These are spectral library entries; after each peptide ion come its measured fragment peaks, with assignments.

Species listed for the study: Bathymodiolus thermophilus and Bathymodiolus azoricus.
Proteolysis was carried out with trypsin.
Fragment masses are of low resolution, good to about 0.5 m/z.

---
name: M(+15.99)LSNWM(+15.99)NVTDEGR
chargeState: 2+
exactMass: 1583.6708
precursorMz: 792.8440
mz_values: [232.17, 261.16, 348.24, 361.32, 406.37, 476.38, 577.39, 578.38, 609.99, 648.37, 654.63, 662.87, 676.28, 677.45, 678.81, 691.29, 714.35, 724.09, 731.49, 742.80, 747.49, 752.19, 753.12, 755.99, 757.40, 760.85, 761.52, 762.82, 770.25, 773.30, 774.50, 775.55, 776.39, 777.73, 778.51, 780.44, 783.48, 784.34, 876.54, 919.05, 927.33, 937.48, 944.39, 974.59, 990.55, 991.44, 992.31, 1007.69, 1008.45, 1039.56, 1040.65, 1058.59, 1091.49, 1092.43, 1109.60, 1123.50, 1124.42, 1224.32, 1237.44, 1238.64, 1307.50, 1324.46, 1325.58, 1353.48]
intensity_values: [8, 8, 6, 25, 8, 25, 99, 8, 9, 20, 12, 10, 18, 9, 8, 6, 6, 7, 9, 9, 15, 36, 11, 6, 12, 95, 41, 26, 11, 23, 48, 69, 9, 7, 8, 6, 55, 100, 17, 6, 10, 40, 8, 8, 12, 27, 9, 6, 31, 16, 6, 16, 8, 8, 9, 23, 7, 27, 39, 10, 9, 47, 10, 8]
assignment: ["y2", "b2", "b3", "y3", null, "y4", "y5", "y5 isotope", null, "b5", null, "y11++", "y6", "y6 isotope", null, null, null, null, null, null, null, null, null, null, null, null, null, null, null, "y7-NH3", null, null, null, null, "b6-NH3", null, "p-H2O++", null, null, null, null, "y8", null, null, "b8-H2O", "b8-NH3", "b8-NH3 isotope", null, "b8", null, null, null, "b9-H2O", null, "b9", "y9", "y9 isotope", "b10", "y10", null, "y11-NH3", "y11", "y11 isotope", "b11"]
Conf.: near certain

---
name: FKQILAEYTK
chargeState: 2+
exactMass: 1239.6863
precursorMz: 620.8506
mz_values: [231.13, 244.20, 258.13, 276.16, 277.26, 344.45, 386.31, 387.39, 404.37, 405.46, 411.28, 464.11, 474.35, 482.39, 500.35, 517.36, 518.40, 540.47, 541.40, 547.64, 561.96, 569.15, 572.82, 581.23, 582.14, 589.18, 590.88, 594.75, 595.50, 602.66, 603.65, 604.52, 605.43, 607.33, 608.34, 609.30, 611.56, 612.45, 613.10, 630.38, 696.11, 701.49, 724.41, 725.43, 770.53, 830.45, 831.51, 836.72, 837.46, 838.49, 839.53, 868.04, 947.71, 948.58, 949.47, 950.53, 965.56, 966.54, 967.49, 993.56, 1094.71, 1095.62, 1113.63, 1114.72]
intensity_values: [8, 4, 5, 30, 5, 4, 4, 3, 22, 3, 16, 3, 4, 3, 3, 17, 6, 14, 3, 18, 3, 15, 4, 5, 3, 5, 3, 4, 5, 9, 37, 8, 4, 4, 3, 4, 62, 49, 26, 4, 4, 12, 38, 11, 3, 15, 4, 5, 43, 30, 5, 4, 6, 26, 11, 5, 100, 49, 14, 4, 6, 4, 12, 4]
assignment: ["y2-NH3", null, "b2-H2O", "b2", null, null, "b3-H2O", null, "b3", "b3 isotope", "y3", null, null, null, "b4-NH3", "b4", "b4 isotope", "y4", "y4 isotope", null, null, null, null, null, null, null, null, null, null, null, null, null, null, null, null, null, null, null, null, "b5", null, "b6", "y6", "y6 isotope", null, "b7", "b7 isotope", null, "y7", "y7 isotope", null, null, null, "y8-NH3", "y8-NH3 isotope", null, "y8", "y8 isotope", null, "b8", "b9", "b9 isotope", null, null]
Conf.: near certain

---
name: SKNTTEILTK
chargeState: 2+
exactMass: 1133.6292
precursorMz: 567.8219
mz_values: [198.24, 216.14, 248.21, 303.18, 307.02, 312.46, 321.24, 330.35, 341.23, 345.32, 398.40, 444.21, 455.36, 462.12, 469.65, 474.50, 478.59, 509.99, 514.36, 516.11, 524.39, 527.68, 529.70, 532.21, 533.11, 535.01, 536.09, 537.22, 539.52, 540.44, 541.64, 546.31, 547.19, 549.32, 550.26, 551.15, 552.36, 553.82, 556.20, 558.09, 559.13, 560.08, 588.48, 603.85, 611.14, 659.50, 696.87, 697.84, 704.43, 735.40, 736.09, 763.42, 770.39, 805.49, 806.42, 827.39, 828.53, 887.60, 901.51, 902.58, 919.48, 920.56, 936.62, 988.64]
intensity_values: [5, 18, 4, 6, 5, 4, 7, 6, 5, 10, 7, 9, 8, 13, 5, 17, 16, 5, 4, 11, 9, 8, 5, 8, 7, 5, 4, 7, 7, 4, 8, 4, 4, 53, 45, 11, 4, 7, 5, 35, 100, 6, 7, 4, 9, 4, 27, 5, 12, 27, 8, 7, 5, 20, 5, 26, 5, 7, 8, 5, 64, 21, 6, 6]
assignment: ["b2-H2O", "b2", "y2", null, null, null, null, null, null, null, null, "b8++", null, null, null, "y4", null, null, "b5-H2O", null, "y9++", null, null, "b5", null, null, null, null, null, null, null, null, null, null, null, null, null, null, null, null, "p-H2O++", null, null, null, null, null, null, null, "y6", null, null, null, null, "y7", "y7 isotope", null, null, "b8", "y8-H2O", null, "y8", "y8 isotope", null, "b9"]
Conf.: near certain

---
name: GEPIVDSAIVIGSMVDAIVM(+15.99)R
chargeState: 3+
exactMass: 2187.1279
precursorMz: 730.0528
mz_values: [322.18, 421.34, 496.36, 534.45, 547.69, 583.43, 605.49, 610.82, 630.74, 641.78, 642.51, 646.28, 654.02, 656.53, 662.16, 668.17, 669.10, 669.99, 672.88, 674.04, 676.76, 680.22, 698.68, 702.21, 705.69, 709.13, 710.41, 712.58, 713.47, 714.82, 716.07, 717.49, 718.29, 720.35, 721.26, 734.80, 769.18, 791.41, 792.07, 795.31, 819.62, 826.87, 827.97, 834.68, 840.92, 841.60, 846.85, 863.17, 864.48, 877.36, 881.38, 882.37, 884.52, 896.61, 914.49, 933.84, 934.55, 981.35, 992.65, 1001.56, 1002.18, 1007.52, 1094.38, 1095.50]
intensity_values: [4, 15, 2, 6, 2, 3, 3, 2, 2, 5, 3, 2, 2, 3, 13, 100, 5, 3, 2, 2, 4, 3, 4, 2, 2, 3, 2, 6, 2, 2, 3, 4, 3, 10, 10, 3, 2, 6, 2, 4, 9, 2, 4, 2, 4, 3, 3, 2, 2, 2, 4, 2, 6, 7, 3, 4, 2, 4, 3, 15, 8, 2, 6, 3]
assignment: ["y2", "y3", "b5", "y4", null, null, "y5", null, null, null, null, null, "y12++", null, null, null, null, null, null, null, null, null, null, null, null, null, "y13++", null, null, null, null, null, null, "y6", null, null, null, null, null, null, "y7", null, null, null, null, null, null, null, "b9-H2O", null, null, null, null, "y17++", null, null, null, null, null, "y19++", null, null, null, null]
Conf.: near certain

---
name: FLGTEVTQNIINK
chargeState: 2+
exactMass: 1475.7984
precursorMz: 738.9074
mz_values: [261.15, 374.39, 491.04, 493.21, 530.26, 575.71, 576.50, 599.88, 601.54, 609.05, 624.78, 629.26, 646.35, 647.41, 661.71, 662.83, 664.30, 670.77, 674.13, 675.60, 681.75, 686.15, 701.70, 702.37, 708.04, 710.92, 711.54, 712.53, 714.75, 716.71, 717.65, 718.55, 719.62, 720.33, 721.23, 722.17, 724.39, 726.25, 727.10, 729.34, 730.06, 761.56, 830.45, 857.97, 858.74, 871.36, 899.52, 912.48, 914.14, 922.82, 928.41, 929.55, 983.77, 985.87, 986.52, 1003.51, 1021.59, 1058.47, 1086.62, 1103.40, 1198.53, 1199.70, 1216.59, 1330.45]
intensity_values: [16, 19, 8, 11, 13, 8, 19, 12, 15, 19, 9, 17, 12, 19, 8, 12, 9, 16, 8, 13, 21, 9, 8, 8, 17, 9, 9, 20, 13, 9, 22, 11, 16, 30, 43, 13, 11, 41, 26, 63, 100, 9, 34, 14, 9, 9, 12, 11, 10, 8, 9, 22, 8, 8, 14, 11, 8, 19, 10, 17, 12, 8, 42, 12]
assignment: ["y2 or b2", "y3", null, null, "b5-H2O", null, null, null, "y5", "y11++", null, "b6-H2O", null, "b6", null, null, null, null, null, null, null, null, null, null, null, null, null, null, null, null, null, null, null, null, null, null, null, null, null, "y6", "p-H2O++", null, "y7", null, null, null, null, "y8-NH3", null, null, null, "y8", null, null, null, null, null, "y9", "b10-NH3", "b10", "b11-H2O or y11-H2O", null, "y11", null]
Conf.: near certain

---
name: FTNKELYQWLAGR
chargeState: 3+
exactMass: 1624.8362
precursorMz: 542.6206
mz_values: [232.25, 249.20, 283.20, 303.22, 304.18, 355.86, 356.97, 365.85, 416.34, 434.85, 447.33, 448.72, 470.28, 491.21, 498.77, 503.60, 504.59, 512.26, 513.00, 519.40, 525.47, 527.65, 530.40, 531.26, 533.40, 534.34, 583.47, 589.36, 591.80, 597.66, 602.40, 603.40, 606.06, 608.59, 616.32, 624.56, 640.26, 648.61, 653.72, 654.73, 662.39, 663.17, 674.85, 680.79, 681.50, 689.33, 690.01, 690.92, 692.99, 697.28, 698.03, 701.61, 713.41, 730.40, 731.52, 733.47, 740.32, 766.48, 775.32, 802.50, 857.49, 896.38, 1024.44, 1025.49]
intensity_values: [19, 10, 8, 78, 8, 9, 10, 13, 69, 17, 13, 9, 8, 8, 15, 26, 27, 10, 84, 11, 15, 20, 29, 24, 24, 29, 8, 8, 16, 19, 100, 28, 65, 19, 36, 11, 8, 24, 21, 10, 70, 28, 9, 12, 10, 45, 31, 12, 11, 9, 25, 16, 8, 21, 13, 16, 10, 8, 9, 16, 14, 18, 22, 8]
assignment: ["y2", "b2", null, "y3", null, null, null, "y6++", "y4", null, "y7++", "b7++", null, "b4", null, null, null, null, "b8++", null, null, null, null, null, null, null, null, null, null, null, "y5", "y5 isotope", "b9++", null, null, null, null, null, null, null, "b10++", null, null, null, null, "y11++", null, null, null, null, "b11++", null, null, "y6", "y6 isotope", "b6", null, null, null, null, null, null, null, null]
Conf.: near certain